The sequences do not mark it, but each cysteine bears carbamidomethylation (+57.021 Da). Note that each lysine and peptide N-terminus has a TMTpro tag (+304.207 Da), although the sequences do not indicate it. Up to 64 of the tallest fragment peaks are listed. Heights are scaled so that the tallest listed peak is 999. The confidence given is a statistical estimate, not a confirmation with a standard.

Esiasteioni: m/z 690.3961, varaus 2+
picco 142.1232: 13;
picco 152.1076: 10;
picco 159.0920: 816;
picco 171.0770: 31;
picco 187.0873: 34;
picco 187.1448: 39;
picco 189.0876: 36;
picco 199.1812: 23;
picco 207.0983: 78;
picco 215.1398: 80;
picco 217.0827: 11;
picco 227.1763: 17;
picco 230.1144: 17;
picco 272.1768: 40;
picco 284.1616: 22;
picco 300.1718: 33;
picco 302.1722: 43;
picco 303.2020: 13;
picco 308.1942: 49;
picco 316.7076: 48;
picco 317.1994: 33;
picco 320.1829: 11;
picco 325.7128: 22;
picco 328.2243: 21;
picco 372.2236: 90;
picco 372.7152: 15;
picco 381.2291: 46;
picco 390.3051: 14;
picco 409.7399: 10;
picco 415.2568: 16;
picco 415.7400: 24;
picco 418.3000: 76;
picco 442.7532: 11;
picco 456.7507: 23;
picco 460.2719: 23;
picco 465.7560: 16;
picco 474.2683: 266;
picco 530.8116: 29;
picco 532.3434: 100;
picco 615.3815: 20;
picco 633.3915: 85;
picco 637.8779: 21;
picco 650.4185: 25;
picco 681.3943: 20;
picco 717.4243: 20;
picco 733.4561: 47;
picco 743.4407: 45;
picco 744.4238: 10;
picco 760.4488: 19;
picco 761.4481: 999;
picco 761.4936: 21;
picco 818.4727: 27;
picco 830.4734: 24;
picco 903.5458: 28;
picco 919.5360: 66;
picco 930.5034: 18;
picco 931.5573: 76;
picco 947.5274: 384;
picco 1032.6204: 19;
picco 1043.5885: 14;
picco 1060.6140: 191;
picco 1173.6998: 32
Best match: INTQWLLTS - 0.99
PTMs: only the fixed ones
Molecular formula: C57[13C]7H103N13[15N]2O18
Share of listed intensity explained: 76%
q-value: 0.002
From protein: Streptavidin (P22629)
Taxon: Streptomyces avidinii
Annotated peaks: 761.4481 (b4); 159.0920 (immonium W); 947.5274 (b5); 1060.6140 (b6); 532.3434 (b2); 633.3915 (b3); 215.1398 (internal-LT); 207.0983 (y2); 418.3000 (b1); 919.5360 (a5); 733.4561 (a4); 743.4407 (b4-18); 302.1722 (y3-18); 272.1768 (internal-WL-28); 187.1448 (internal-LT-28); 189.0876 (y2-18); 300.1718 (internal-WL); 1173.6998 (b7); 199.1812 (internal-LL-28); 328.2243 (internal-LLT); 681.3943 (precursor-18^2+); 615.3815 (b3-18); 1032.6204 (a6); 930.5034 (b5-17); 230.1144 (internal-TQ); 227.1763 (internal-LL); 415.2568 (y4-18); 390.3051 (a1); 1043.5885 (b6-17); 320.1829 (y3); 744.4238 (b4-17)

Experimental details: Source organism: Mus musculus. Experimental condition: extract: streptavidin-enriched biotinylated proteins; fraction: fraction 11. Cleaved with trypsin. Fragmentation was carried out by HCD.